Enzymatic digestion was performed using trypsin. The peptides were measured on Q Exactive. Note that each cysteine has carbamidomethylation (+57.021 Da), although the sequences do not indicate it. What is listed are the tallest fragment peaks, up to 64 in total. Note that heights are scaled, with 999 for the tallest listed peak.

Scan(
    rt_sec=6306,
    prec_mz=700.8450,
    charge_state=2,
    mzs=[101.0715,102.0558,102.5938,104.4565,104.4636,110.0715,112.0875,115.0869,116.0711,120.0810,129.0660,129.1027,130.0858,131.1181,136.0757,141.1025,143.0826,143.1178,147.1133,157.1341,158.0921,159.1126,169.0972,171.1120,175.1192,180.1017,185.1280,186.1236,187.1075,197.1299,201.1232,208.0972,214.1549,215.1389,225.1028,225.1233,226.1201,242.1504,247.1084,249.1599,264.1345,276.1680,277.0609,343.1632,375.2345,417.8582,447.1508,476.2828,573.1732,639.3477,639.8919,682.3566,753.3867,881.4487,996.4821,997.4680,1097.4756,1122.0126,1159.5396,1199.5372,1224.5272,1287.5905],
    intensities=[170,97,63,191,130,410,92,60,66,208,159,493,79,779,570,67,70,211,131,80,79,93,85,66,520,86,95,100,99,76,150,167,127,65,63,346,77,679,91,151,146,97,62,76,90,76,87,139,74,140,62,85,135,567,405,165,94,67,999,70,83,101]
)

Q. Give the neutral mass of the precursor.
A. The m/z less the proton mass (1.00728), all multiplied by 2, is 1399.675 Da.

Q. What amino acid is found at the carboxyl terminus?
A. R = arginine.

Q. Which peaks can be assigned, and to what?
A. 101.0715 is Imm-Q, 112.0875 is Imm-R-NH3, 129.0660 is internal GA, 136.0757 is Imm-Y, 158.0921 is y1-NH3, 175.1192 is y1, 201.1232 is internal TV, 214.1549 is a2, 225.1233 is b2-NH3, 242.1504 is b2, 276.1680 is y2, 375.2345 is y3, 476.2828 is y4, 639.3477 is y5, 753.3867 is y6, 881.4487 is y8, 996.4821 is y9, 1159.5396 is y10, 1287.5905 is y11

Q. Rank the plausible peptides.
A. IQYDGANYTVTR
Probability: 99%
Alternative assignments: -

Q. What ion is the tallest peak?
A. At m/z 1159.5396 the ion is y10, which denotes the last 10 residues (YDGANYTVTR), charge 1+.